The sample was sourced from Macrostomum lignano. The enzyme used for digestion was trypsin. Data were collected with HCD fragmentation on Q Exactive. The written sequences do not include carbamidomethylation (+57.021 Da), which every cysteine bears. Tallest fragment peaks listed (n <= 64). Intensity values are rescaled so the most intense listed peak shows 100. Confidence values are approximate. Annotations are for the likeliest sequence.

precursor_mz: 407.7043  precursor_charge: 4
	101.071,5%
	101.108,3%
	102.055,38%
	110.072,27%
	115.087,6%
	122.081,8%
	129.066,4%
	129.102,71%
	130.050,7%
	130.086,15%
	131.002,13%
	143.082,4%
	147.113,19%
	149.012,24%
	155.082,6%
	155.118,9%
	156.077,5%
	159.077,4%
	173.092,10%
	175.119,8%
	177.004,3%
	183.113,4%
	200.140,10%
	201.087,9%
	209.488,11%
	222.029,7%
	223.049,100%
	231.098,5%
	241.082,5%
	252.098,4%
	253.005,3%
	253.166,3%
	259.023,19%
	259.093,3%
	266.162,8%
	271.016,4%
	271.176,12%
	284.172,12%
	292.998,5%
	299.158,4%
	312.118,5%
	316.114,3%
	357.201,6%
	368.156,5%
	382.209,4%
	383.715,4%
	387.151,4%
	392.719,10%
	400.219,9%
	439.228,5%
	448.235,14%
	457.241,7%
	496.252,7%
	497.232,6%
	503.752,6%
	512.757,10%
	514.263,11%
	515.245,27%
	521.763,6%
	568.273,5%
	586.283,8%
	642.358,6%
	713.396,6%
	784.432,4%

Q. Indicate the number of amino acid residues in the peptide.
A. The peptide has 15 residues.

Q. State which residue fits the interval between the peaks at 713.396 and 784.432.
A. A difference of 71.036 is observed; it matches alanine (A), residue mass 71.037.

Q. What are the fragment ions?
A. 147.113 is y1; 284.172 is y2; 514.263 is y4; 642.358 is y5; 713.396 is y6; 357.201 is y6^2; 784.432 is y7; 392.719 is y7^2; 457.241 is y8^2; 521.763 is y9^2; 200.140 is b2; 271.176 is b3; 400.219 is b4; 515.245 is b5; 586.283 is b6; 129.102 is y1-H2O; 130.086 is y1-NH3; 266.162 is y2-H2O; 496.252 is y4-H2O; 383.715 is y7-H2O^2; 448.235 is y8-H2O^2; 512.757 is y9-H2O^2; 183.113 is b2-NH3; 253.166 is b3-H2O; 382.209 is b4-H2O; 497.232 is b5-H2O; 568.273 is b6-H2O; 101.108 is a1; 316.114 is internal-AED; 368.156 is internal-TEH; 387.151 is internal-AAED; 102.055 is immonium E; 110.072 is immonium H

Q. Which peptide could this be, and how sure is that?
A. KAAEDAEEAAKTEHK, 99%

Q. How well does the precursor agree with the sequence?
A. Theoretical m/z 407.7035; mass error +1.9 ppm.

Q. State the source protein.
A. Glucosidase 2 subunit beta (A0A1I8HTW5), residues 195 to 209; the same sequence is also encoded elsewhere (other genes: 4).